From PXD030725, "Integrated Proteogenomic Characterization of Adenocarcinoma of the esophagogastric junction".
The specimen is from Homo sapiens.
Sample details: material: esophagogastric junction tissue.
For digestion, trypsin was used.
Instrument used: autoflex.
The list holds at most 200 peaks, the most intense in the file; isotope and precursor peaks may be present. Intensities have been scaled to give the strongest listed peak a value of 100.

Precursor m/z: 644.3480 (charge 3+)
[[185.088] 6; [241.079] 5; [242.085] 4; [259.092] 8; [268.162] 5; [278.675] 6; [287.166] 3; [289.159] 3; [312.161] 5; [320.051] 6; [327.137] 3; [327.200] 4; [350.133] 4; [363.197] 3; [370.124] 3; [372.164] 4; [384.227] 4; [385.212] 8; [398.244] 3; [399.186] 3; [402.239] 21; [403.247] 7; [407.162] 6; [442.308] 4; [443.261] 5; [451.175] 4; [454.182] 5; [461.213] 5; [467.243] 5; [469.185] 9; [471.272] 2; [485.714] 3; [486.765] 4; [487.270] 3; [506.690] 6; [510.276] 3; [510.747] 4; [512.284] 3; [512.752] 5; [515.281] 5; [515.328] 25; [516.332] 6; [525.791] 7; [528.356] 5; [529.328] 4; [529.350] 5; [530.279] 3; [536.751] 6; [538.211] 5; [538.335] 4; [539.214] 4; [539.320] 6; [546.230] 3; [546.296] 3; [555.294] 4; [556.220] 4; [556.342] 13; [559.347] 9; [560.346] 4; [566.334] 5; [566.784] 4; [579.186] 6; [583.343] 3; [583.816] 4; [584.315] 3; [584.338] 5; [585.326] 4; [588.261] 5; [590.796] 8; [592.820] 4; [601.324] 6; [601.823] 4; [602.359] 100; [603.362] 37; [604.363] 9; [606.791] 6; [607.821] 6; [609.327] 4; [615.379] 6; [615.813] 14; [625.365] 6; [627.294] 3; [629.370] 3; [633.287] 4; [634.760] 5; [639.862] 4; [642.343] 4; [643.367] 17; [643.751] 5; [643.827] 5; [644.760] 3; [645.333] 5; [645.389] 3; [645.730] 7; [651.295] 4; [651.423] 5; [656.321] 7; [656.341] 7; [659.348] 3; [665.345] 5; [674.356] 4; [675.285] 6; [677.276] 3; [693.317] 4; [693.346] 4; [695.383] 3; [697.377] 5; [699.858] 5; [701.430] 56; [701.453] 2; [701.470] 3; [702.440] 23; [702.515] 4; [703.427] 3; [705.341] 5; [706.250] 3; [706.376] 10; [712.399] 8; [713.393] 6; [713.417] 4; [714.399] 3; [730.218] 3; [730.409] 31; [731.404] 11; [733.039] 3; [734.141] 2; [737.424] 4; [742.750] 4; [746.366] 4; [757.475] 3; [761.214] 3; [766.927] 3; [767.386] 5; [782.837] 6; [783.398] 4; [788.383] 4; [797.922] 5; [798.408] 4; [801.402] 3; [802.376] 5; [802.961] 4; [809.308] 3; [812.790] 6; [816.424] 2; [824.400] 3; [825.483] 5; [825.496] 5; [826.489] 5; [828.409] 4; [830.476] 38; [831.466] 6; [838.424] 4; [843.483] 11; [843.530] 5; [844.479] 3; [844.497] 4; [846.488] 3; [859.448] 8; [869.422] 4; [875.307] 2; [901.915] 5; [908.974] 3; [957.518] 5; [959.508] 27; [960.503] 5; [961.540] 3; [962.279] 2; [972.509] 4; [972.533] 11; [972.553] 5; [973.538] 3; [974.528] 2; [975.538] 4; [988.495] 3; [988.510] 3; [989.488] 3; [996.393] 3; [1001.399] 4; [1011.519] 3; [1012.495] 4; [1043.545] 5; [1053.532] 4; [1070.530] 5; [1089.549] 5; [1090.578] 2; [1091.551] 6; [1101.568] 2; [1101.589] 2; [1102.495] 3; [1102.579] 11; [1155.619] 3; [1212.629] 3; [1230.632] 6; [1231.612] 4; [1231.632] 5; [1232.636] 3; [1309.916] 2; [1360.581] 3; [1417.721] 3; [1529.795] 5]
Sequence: KNSLISSLEEEVSILNR (99%)
Formula: C82H143N23O30 | Error: -7.7 ppm | Matched intensity: 46% | Bonds covered: 11 of 16 | Taxon: Homo sapiens | Neutral mass: 1930.022 Da | Order not fixed by the main ion series: K1-L4, N16-R17
Fragment assignments: 241.079 is int EE-H2O, 259.092 is int EE, 278.675 is b5++, 289.159 is y2, 312.161 is b3-H2O, 385.212 is y3-NH3, 402.239 is y3, 403.247 is y3 13C, 443.261 is b4, 486.765 is b9++, 487.270 is b9++ 13C, 515.328 is y4, 516.332 is y4 13C, 538.335 is b5-H2O, 539.320 is b5-NH3, 556.342 is b5, 584.338 is y5-H2O, 585.326 is y5-NH3, 592.820 is y10-NH3++, 601.324 is y10++, 601.823 is y10++ 13C, 602.359 is y5, 603.362 is y5 13C, 604.363 is y5 13C2, 615.813 is b11++, 625.365 is b6-H2O, 656.341 is b12-H2O++, 665.345 is b12++, 699.858 is b13-H2O++, 701.430 is y6, 712.399 is b7-H2O, 713.393 is b7-NH3, 714.399 is b7-NH3 13C, 730.409 is b7, 825.483 is b8-H2O, 826.489 is b8-H2O 13C, 830.476 is y7, 843.483 is b8, 959.508 is y8, 960.503 is y8 13C, 972.533 is b9, 973.538 is b9 13C, 1070.530 is y9-H2O, 1101.568 is b10, 1212.629 is b11-H2O, 1230.632 is b11, 1231.632 is b11 13C, 1232.636 is b11 13C2, 1529.795 is b14